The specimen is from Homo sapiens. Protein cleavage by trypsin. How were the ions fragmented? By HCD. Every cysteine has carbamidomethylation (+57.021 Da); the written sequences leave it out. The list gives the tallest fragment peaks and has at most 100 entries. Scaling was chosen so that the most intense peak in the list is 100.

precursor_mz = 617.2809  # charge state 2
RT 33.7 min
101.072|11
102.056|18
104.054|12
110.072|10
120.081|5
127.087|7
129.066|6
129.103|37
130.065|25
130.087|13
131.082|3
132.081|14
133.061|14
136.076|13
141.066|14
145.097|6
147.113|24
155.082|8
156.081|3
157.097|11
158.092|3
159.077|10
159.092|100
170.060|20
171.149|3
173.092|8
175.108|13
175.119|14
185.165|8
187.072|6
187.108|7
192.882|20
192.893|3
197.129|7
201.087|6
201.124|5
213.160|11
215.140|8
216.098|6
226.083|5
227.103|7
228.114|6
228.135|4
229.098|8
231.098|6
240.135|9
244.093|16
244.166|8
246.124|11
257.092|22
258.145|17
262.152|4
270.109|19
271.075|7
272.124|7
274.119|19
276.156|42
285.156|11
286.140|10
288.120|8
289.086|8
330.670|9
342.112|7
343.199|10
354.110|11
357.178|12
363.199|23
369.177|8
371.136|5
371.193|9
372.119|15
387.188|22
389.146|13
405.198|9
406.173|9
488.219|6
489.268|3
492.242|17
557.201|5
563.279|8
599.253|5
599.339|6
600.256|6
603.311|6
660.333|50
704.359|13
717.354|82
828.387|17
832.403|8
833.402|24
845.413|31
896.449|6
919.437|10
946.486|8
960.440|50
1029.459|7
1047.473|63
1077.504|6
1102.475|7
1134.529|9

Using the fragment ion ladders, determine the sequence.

From precursor m/z 617.2809 and charge 2+, the neutral mass comes to 1232.547 Da.

Reading from the C-terminal end, the y series starts at water plus a proton (19.018):
y1 175.119: +156.101 = R
y2 262.152: +87.033 = S
y3 363.199: +101.047 = T
y4 492.242: +129.043 = perhaps E
y5 563.279: +71.037 = A
y6 660.333: +97.054 = P
y7 717.354: +57.021 = G
y8 845.413: +128.059 = Q
y9 960.440: +115.027 = D
y10 1047.473: +87.033 = S
Remainder from the last y ion to MH+: 186.08 = W

b series (read from the N-terminus; start 1.007, a proton):
b2 274.119: +273.112 = perhaps C(+57.02) + L/I, or S + W (order unknown)
b3 389.146: +115.027 = D

Combined: WSDQGPA[129.043]TSR. These steps give only the mass of each gap.

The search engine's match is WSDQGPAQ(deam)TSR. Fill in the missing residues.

Gap 129.043 -> Q(deam) (129.043)
Peptide mass: 1232.542 Da (calculated).

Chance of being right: 99%
Peak annotations:
101.07 immonium Q
158.09 y1-17
159.09 immonium W
175.12 y1
246.12 a2
262.15 y2
274.12 b2
330.67 y6^2+
363.20 y3
371.14 b3-18
389.15 b3
492.24 y4
557.20 b5-17
563.28 y5
660.33 y6
717.35 y7
828.39 y8-17
845.41 y8
960.44 y9
1029.46 y10-18
1047.47 y10